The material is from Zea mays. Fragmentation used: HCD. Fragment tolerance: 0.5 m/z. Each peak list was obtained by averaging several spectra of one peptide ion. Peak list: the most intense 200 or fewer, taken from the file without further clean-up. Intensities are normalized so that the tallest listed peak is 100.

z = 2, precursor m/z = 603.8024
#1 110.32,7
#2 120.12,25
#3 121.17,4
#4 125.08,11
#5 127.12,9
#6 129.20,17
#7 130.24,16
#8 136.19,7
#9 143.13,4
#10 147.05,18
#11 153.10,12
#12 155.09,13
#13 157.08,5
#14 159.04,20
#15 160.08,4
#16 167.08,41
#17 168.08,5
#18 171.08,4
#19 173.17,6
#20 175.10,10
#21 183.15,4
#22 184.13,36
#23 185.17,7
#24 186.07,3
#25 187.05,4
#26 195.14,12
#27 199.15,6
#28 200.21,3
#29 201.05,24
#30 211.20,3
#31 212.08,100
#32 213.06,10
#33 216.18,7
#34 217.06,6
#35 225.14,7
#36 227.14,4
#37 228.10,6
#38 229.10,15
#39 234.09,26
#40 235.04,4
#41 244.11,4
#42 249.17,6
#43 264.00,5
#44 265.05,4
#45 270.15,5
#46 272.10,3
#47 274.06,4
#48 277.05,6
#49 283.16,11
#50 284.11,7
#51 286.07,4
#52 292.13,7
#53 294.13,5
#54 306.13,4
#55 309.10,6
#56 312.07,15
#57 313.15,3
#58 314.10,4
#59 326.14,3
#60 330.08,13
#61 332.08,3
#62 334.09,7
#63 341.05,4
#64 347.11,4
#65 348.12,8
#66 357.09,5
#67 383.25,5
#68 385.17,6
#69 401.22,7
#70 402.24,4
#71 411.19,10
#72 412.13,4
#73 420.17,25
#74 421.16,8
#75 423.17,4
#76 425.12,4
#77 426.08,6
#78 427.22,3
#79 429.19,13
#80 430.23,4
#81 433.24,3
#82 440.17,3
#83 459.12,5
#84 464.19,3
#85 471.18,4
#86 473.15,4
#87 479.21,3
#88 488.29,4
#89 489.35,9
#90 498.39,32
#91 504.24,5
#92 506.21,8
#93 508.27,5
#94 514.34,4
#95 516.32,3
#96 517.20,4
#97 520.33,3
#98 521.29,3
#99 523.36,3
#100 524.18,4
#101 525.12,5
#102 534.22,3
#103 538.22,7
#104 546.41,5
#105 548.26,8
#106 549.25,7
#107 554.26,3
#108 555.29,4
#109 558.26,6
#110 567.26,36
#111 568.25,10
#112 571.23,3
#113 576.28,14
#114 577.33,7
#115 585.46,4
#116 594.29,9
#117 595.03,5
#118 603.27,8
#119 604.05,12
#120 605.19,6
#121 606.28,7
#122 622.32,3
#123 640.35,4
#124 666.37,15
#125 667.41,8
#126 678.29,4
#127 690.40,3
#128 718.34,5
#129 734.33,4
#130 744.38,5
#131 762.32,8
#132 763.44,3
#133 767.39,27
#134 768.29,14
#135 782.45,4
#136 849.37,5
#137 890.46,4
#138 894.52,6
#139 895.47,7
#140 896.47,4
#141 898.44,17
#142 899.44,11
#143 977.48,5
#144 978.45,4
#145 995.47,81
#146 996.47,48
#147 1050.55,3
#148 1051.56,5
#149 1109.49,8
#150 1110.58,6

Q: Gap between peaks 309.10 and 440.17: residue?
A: Observed 131.07, residue mass 131.04, matched to methionine (M).

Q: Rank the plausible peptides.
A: PNPMTVFWSK (prob. 99%)

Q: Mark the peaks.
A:
120.12  immonium F
147.05  y1
159.04  immonium W
184.13  a2
195.14  b2-NH3
212.08  b2
234.09  y2
292.13  b3-NH3
309.10  b3
420.17  y3
421.16  y3 isotope
423.17  b4-NH3
440.17  b4
489.35  y8-H2O++
498.39  y8++
524.18  b5-NH3
567.26  y4
568.25  y4 isotope
622.32  b6-H2O
640.35  b6
666.37  y5
667.41  y5 isotope
767.39  y6
768.29  y6 isotope
898.44  y7
899.44  y7 isotope
977.48  y8-H2O
995.47  y8
996.47  y8 isotope
1109.49  y9
1110.58  y9 isotope

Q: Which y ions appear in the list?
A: y1, y2, y3, y4, y5, y6, y7, y8 and y9.

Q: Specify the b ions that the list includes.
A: b2, b3, b4 and b6.

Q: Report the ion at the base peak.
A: Peak at m/z 212.08, assigned b2: the first 2 residues (PN), charge 1+.

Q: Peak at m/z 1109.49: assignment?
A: At m/z 1109.49: y9, corresponding to the last 9 residues (NPMTVFWSK), charge 1+.